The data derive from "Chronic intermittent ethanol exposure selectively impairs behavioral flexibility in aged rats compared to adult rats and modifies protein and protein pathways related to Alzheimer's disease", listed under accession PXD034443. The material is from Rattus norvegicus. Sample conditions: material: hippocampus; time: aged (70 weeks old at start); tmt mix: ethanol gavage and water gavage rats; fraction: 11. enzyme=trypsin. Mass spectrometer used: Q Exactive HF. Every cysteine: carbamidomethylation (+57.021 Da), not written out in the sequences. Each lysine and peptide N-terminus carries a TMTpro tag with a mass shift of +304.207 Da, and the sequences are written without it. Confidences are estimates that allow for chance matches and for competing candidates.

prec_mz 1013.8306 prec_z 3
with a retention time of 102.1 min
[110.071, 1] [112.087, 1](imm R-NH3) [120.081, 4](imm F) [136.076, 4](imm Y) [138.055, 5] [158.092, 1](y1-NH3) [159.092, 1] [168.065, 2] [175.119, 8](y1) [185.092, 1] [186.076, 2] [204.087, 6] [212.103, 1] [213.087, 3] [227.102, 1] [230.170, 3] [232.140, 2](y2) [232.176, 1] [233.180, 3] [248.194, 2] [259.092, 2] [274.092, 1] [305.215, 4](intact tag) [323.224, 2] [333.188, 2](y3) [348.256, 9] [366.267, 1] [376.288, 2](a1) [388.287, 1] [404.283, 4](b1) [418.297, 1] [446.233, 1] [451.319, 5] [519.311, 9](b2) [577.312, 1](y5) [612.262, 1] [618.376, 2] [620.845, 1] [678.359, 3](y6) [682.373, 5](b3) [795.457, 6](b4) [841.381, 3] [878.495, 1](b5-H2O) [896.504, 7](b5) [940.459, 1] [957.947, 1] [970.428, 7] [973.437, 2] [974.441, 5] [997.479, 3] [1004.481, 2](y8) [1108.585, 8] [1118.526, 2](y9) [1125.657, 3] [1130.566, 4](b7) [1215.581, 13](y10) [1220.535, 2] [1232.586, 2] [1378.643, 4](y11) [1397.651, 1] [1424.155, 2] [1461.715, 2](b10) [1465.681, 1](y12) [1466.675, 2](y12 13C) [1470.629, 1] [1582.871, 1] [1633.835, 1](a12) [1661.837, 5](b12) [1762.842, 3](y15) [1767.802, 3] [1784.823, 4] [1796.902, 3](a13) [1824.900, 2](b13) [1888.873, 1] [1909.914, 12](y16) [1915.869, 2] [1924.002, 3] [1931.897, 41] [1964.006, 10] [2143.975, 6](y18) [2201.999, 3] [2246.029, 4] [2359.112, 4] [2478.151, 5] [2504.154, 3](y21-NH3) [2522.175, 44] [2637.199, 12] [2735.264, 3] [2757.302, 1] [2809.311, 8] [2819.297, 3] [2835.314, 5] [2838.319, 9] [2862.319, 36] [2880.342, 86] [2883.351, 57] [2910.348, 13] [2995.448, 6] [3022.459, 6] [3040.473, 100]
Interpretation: VDYLTPDFPSLSYPNYYTLMTGR + a sodium ion in place of a proton (+21.982 Da) (site open) (high, 90%)
Source protein: Glycerophosphocholine cholinephosphodiesterase ENPP6 (Enpp6, B0BND0)
Neutral mass: 3038.470 Da